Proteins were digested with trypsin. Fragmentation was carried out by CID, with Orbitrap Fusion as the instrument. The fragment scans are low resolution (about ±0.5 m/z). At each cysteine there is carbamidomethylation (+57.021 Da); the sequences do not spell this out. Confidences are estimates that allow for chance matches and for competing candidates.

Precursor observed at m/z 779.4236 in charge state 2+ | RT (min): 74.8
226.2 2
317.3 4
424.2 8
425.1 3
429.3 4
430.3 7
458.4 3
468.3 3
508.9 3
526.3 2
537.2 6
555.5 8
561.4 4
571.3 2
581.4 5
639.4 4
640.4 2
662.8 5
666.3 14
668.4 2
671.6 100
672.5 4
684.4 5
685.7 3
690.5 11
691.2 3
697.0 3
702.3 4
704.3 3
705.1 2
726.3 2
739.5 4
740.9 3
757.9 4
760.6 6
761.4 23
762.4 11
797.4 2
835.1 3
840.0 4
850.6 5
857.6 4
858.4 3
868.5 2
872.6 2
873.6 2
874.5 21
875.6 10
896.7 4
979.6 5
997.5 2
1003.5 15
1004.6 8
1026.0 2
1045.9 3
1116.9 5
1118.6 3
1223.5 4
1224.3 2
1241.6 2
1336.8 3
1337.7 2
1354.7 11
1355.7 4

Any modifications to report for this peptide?
No modification to report.

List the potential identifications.
ESPQLELAEMLIGK - 99%

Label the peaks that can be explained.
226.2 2 ?
317.3 4 y3+
424.2 8 b4-H2O+
425.1 3 ?
429.3 4 ?
430.3 7 y4+
458.4 3 ?
468.3 3 ?
508.9 3 ?
526.3 2 ?
537.2 6 ?
555.5 8 b5+
561.4 4 y5+
571.3 2 ?
581.4 5 ?
639.4 4 ?
640.4 2 ?
662.8 5 ?
666.3 14 b6-H2O+
668.4 2 ?
671.6 100 y12++
672.5 4 ?
684.4 5 b6+
685.7 3 ?
690.5 11 y6+
691.2 3 ?
697.0 3 ?
702.3 4 ?
704.3 3 ?
705.1 2 ?
726.3 2 ?
739.5 4 ?
740.9 3 ?
757.9 4 ?
760.6 6 ?
761.4 23 y7+
762.4 11 y7+ isotope
797.4 2 b7+
835.1 3 ?
840.0 4 ?
850.6 5 ?
857.6 4 y8-NH3+
858.4 3 ?
868.5 2 b8+
872.6 2 ?
873.6 2 ?
874.5 21 y8+
875.6 10 y8+ isotope
896.7 4 ?
979.6 5 ?
997.5 2 b9+
1003.5 15 y9+
1004.6 8 y9+ isotope
1026.0 2 ?
1045.9 3 ?
1116.9 5 ?
1118.6 3 ?
1223.5 4 ?
1224.3 2 ?
1241.6 2 b11+
1336.8 3 b12-H2O+
1337.7 2 ?
1354.7 11 b12+
1355.7 4 b12+ isotope

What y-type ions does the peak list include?
y3, y4, y5, y6, y7, y8, y9 and y12.

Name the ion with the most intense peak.
Ion: y12++. m/z: 671.6. Corresponds to the last 12 residues (PQLELAEMLIGK), charge 2+.

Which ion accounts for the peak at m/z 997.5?
At m/z 997.5 the ion is b9+, which denotes the first 9 residues (ESPQLELAE), charge 1+.

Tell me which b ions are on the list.
b5, b6, b7, b8, b9, b11 and b12.